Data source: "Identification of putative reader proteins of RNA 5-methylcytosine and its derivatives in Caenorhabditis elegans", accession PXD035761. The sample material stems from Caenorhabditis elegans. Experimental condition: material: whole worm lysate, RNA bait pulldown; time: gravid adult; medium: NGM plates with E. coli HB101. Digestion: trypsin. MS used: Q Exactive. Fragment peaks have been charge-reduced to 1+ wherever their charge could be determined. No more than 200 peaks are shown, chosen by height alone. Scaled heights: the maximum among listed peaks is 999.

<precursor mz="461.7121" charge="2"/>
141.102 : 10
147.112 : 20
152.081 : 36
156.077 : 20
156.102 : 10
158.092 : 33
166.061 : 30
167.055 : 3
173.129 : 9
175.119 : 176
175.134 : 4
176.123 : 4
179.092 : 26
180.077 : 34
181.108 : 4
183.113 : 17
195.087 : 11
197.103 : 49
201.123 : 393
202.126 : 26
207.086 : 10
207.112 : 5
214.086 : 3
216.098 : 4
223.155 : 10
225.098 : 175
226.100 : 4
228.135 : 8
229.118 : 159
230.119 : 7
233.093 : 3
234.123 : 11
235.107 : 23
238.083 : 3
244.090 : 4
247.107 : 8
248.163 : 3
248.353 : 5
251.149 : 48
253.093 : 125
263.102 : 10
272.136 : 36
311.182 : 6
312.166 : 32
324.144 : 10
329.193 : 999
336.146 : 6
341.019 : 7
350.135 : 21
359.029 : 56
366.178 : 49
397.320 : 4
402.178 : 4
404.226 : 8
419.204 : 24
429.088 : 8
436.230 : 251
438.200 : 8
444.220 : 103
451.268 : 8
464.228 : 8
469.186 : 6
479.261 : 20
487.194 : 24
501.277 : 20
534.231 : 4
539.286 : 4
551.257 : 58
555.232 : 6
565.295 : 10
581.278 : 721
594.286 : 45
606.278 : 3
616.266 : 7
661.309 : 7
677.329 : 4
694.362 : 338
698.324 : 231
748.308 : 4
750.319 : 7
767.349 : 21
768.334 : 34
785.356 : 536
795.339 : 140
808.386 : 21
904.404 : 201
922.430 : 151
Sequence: HSFDFNR - secure
PTMs: none
Calculated monoisotopic mass: 921.4093 Da
Error: +0.4 ppm
Cleavages seen: 5 of 6
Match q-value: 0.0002
From protein: Target of EGR1 protein 1 (parn-2, Q9NA76)
Species: Caenorhabditis elegans
Order not shown by the fragments: F5-N6
Marked peaks:
  785.356 y6
  436.230 y3
  698.324 y5
  175.119 y1
  225.098 b2
  551.257 y4
  197.103 a2
  272.136 y2-NH3
  768.334 y6-NH3
  158.092 y1-NH3
  487.194 b4
  419.204 y3-NH3
  767.349 y6-H2O
  350.135 internal SFD
  207.086 b2-H2O
  469.186 b4-H2O
  226.100 b2 M+1
  534.231 y4-NH3
  748.308 b6
  176.123 y1 M+1